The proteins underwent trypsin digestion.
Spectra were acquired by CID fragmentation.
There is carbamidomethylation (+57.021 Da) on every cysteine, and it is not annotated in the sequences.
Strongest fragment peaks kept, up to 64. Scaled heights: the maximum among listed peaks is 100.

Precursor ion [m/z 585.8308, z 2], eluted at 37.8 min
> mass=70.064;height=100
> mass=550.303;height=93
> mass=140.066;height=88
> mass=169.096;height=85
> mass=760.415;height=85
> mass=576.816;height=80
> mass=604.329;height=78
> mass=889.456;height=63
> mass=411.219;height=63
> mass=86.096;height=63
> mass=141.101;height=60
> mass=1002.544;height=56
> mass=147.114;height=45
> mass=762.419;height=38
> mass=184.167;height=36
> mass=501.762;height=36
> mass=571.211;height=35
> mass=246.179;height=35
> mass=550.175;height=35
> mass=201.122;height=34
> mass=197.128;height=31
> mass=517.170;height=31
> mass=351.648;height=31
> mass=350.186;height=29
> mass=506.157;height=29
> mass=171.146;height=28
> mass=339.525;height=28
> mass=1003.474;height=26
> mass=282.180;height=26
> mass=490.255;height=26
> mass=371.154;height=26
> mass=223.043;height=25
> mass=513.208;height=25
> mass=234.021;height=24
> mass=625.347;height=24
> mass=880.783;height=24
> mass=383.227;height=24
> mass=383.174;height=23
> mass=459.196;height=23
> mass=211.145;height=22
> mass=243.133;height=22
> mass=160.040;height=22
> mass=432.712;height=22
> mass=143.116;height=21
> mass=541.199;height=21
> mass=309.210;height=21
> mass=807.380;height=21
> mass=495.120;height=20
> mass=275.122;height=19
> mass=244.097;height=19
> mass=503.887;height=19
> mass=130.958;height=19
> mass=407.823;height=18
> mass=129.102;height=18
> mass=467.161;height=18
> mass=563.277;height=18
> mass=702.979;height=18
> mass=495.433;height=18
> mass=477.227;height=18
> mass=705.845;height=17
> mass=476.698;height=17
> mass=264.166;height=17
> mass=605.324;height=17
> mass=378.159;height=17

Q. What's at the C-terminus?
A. K (lysine).

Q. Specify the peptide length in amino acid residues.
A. 12 residues in total.

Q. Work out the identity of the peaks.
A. 147.114 is y1 +K; 246.179 is y2 +V; 604.329 is y6; 760.415 is y8 +GV; 889.456 is y9 +E; 1002.544 is y10 +I; 550.303 is y11^2 +P; 169.096 is b2 +AP; 282.180 is b3 +I; 411.219 is b4 +E; 129.102 is y1-18; 264.166 is b3-18; 141.101 is a2; 383.227 is a4; 576.816 is prec-18^2; 243.133 is internal IE; 70.064 is Imm-P; 86.096 is Imm-L/I

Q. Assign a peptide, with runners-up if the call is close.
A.
- APIEGVGTAEVK - high

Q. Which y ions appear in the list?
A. y1, y2, y6, y8, y9, y10 and y11.

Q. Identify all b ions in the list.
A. b2, b3 and b4.